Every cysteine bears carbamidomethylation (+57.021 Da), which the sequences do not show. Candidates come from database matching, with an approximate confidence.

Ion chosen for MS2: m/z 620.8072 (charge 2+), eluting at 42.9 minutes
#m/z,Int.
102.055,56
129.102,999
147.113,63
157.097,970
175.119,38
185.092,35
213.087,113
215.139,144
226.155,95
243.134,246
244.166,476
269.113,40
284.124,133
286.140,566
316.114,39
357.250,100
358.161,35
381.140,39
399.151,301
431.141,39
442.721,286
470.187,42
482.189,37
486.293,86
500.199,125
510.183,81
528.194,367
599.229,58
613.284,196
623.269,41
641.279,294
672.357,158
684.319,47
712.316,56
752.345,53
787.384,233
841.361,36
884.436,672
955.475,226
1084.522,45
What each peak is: y1 at 147.113, y2 at 244.166, y3 at 357.250, y4 at 486.293, y6 at 672.357, y7 at 787.384, y8 at 884.436, y8²⁺ at 442.721, y9 at 955.475, y10 at 1084.522, b1 at 157.097, b2 at 286.140, y2-H2O at 226.155, a1 at 129.102, int(PD-CO) at 185.092, int(PD) at 213.087, int(EL-CO) at 215.139, int(EL) at 243.134, int(APD) at 284.124, int(ADE) at 316.114, int(DEL) at 358.161, int(PDAD) at 399.151, int(DADE) at 431.141, int(PDADE) at 528.194, int(PDADEL) at 641.279, immonium E at 102.055
Match: [Carbamyl]-LEAPDADELPK (0.99)
Chemical formula: C53H85N13O21
Error: +1.2 ppm
Bonds covered: 9 of 10
Protein match: Aconitate hydratase, mitochondrial (ACO2, Q99798)
Organism: Homo sapiens
Observed mass: 1239.600 Da
Residues whose order the peaks leave open: A6-D7

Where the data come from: In terms of species, the sample is from Homo sapiens. Sample conditions: clinical group: histologically normal; time: adult; material: adrenal gland; extract: basic reversed-phase peptide fractionation; method: basic reversed-phase fractionation, LTQ Orbitrap Velos; fraction: 30. Digestion enzyme: trypsin. The technique used to fragment the peptides was HCD.